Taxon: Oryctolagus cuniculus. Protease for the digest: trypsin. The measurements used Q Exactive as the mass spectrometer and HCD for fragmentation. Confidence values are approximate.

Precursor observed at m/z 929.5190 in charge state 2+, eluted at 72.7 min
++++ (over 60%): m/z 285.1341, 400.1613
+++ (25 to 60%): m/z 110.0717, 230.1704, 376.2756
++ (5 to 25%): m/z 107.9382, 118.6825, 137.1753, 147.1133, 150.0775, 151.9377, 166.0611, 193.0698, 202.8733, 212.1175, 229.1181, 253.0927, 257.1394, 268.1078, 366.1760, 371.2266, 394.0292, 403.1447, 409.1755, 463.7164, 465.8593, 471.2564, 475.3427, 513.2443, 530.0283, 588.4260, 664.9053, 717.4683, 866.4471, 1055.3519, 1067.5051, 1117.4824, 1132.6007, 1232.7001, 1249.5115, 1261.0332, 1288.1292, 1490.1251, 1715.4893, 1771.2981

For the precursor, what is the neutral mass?
The value is 1857.023 Da, the product of (m/z − 1.00728) and 2.

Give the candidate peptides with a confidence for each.
#1 FHDIISDAEIEIVK[+229.1629] (prob. 90%)

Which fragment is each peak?
110.0717 → immonium H
229.1181 → int DI
230.1704 → cleaved tag
253.0927 → int HD
257.1394 → a_2
285.1341 → b_2
366.1760 → int HDI
376.2756 → y_1
400.1613 → b_3
403.1447 → int SDAE
475.3427 → y_2
513.2443 → b_4
588.4260 → y_3
717.4683 → y_4
1232.7001 → y_9